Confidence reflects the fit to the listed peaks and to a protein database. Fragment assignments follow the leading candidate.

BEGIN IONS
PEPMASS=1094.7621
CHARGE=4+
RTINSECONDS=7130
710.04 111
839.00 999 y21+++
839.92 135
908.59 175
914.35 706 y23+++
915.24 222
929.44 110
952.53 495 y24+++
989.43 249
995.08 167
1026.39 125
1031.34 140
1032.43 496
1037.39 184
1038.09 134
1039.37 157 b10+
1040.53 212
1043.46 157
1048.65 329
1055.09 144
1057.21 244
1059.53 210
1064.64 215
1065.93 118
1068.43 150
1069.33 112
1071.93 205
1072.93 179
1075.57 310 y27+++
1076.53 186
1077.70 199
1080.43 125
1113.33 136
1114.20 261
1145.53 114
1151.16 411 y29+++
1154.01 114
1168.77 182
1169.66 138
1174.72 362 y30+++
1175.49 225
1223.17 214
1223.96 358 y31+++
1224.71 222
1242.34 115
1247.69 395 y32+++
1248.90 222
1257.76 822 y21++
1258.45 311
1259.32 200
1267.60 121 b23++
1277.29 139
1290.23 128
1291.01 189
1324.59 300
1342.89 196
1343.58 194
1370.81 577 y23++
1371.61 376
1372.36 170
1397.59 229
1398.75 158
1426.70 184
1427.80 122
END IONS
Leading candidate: VSYGTEAFAINLQQNPEPC[Propionamide]DGEVAFHFNPRPGEQQC[Carbamidomethyl]VR, 30%; or another sequence or form, 70%

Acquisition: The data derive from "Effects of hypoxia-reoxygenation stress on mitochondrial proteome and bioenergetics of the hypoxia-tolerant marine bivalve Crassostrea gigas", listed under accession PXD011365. The sample comes from Magallana gigas. Sample conditions: material: gill mitochondria; extract: phosphoprotein-enriched mitochondrial proteins. Digestion of the proteins employed trypsin. The method of fragmentation was CID. MS2 resolution: low (0.5 m/z tolerance).